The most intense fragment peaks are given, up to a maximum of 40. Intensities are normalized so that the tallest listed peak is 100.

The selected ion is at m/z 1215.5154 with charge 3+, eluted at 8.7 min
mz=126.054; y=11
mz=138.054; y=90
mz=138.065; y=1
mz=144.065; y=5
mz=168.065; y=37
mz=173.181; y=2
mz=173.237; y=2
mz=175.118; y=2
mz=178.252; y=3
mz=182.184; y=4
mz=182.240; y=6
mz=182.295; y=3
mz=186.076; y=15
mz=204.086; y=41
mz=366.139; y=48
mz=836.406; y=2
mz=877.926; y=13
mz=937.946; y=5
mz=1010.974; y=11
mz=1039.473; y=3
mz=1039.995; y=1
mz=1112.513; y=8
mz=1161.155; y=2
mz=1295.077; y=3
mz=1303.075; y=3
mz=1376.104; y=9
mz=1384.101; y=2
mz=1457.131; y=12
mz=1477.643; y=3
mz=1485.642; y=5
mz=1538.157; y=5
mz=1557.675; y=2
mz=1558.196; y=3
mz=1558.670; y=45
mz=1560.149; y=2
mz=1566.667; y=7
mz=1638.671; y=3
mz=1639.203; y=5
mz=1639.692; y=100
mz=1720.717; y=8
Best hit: none found

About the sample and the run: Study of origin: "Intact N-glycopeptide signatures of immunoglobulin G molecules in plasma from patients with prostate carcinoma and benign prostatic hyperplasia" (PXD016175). The biological material was derived from Homo sapiens. Experimental condition: material: blood plasma, purified IgG; clinical group: benign prostatic hyperplasia; extract: HILIC N-glycopeptide enrichment. Proteins were subjected to digestion with trypsin. Peptides were fragmented with HCD and the spectra were recorded on Orbitrap Fusion Lumos.